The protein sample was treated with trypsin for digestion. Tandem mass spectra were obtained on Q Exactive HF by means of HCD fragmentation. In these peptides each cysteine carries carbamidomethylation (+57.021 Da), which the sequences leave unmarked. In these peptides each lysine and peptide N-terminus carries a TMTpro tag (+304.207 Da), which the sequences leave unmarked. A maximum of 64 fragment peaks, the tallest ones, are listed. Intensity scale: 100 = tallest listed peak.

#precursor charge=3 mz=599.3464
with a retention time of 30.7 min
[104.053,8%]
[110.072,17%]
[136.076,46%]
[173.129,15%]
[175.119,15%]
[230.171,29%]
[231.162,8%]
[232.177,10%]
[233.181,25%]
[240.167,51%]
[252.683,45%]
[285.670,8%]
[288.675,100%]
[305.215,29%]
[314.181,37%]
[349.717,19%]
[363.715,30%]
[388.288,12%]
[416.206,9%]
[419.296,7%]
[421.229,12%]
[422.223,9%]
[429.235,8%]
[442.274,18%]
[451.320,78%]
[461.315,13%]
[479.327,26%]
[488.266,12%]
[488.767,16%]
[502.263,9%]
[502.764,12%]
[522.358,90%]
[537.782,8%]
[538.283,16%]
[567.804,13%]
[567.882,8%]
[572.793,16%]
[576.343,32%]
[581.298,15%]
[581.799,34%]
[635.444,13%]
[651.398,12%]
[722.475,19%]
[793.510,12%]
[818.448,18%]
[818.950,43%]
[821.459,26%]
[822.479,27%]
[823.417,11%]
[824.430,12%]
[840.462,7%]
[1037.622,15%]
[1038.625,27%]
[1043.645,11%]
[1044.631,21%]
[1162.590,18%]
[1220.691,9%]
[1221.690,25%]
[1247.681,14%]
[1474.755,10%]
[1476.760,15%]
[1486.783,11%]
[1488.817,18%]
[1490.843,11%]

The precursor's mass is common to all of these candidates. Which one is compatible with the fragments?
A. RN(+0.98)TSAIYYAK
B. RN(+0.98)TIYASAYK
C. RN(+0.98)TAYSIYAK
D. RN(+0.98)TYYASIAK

Result: D, RN(+0.98)TYYASIAK.

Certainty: 0.99
Peak assignments:
immonium Y 136.076
b_1(2+) 231.162
b_2(2+) 288.675
tag ion 305.215
y_1 451.320
b_1 461.315
b_5(2+) 502.263
y_2 522.358
b_6(2+) 537.782
b_2 576.343
b_7(2+) 581.298
y_3 635.444
y_4 722.475
y_5 793.510
b_4 840.462
y_8 1220.691